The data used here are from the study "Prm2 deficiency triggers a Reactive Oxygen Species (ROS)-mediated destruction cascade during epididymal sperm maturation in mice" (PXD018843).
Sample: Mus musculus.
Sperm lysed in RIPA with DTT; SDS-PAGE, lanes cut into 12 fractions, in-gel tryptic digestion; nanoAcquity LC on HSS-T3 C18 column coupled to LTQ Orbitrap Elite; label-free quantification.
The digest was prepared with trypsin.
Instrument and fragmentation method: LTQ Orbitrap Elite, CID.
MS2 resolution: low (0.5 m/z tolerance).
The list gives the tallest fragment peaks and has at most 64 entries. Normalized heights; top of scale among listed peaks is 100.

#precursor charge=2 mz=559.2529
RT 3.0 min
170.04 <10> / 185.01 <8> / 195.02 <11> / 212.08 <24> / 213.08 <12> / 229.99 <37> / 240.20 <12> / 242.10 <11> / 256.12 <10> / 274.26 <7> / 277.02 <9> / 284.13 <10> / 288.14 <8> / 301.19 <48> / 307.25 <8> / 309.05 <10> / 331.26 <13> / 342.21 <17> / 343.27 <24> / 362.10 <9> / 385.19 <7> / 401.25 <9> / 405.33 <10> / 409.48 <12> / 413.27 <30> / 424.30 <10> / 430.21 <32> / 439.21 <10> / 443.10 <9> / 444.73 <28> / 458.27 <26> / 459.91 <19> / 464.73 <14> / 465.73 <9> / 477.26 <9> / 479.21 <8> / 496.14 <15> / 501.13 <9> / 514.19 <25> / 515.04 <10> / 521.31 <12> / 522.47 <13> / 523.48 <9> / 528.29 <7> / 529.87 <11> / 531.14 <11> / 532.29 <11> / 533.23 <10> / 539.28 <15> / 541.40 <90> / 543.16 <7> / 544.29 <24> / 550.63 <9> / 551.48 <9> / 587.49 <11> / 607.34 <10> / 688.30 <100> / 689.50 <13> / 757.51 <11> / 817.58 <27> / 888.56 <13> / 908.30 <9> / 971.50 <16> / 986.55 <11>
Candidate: DNAETEDPVK
Confidence: 99%
Modified residues: none
Chemical formula: C45H72N12O21
Calculated mass: 1116.4935 Da
Precursor mass error: -2.0 ppm
Explained intensity: 47%
Bonds covered: 7 of 9
Taxon: Mus musculus
Precursor neutral mass: 1116.491 Da
Residues whose order the peaks leave open: D1-N2, P8-V9
Assigned peaks:
343.27: y3
458.27: y4
587.49: y5
688.30: y6
817.58: y7
409.48: y7++
888.56: y8
444.73: y8++
229.99: b2
301.19: b3
430.21: b4
531.14: b5
971.50: b9
212.08: b2-H2O
284.13: b3-NH3
413.27: b4-NH3
514.19: b5-NH3
550.63: precursor-H2O++
515.04: b5-NH3 M+1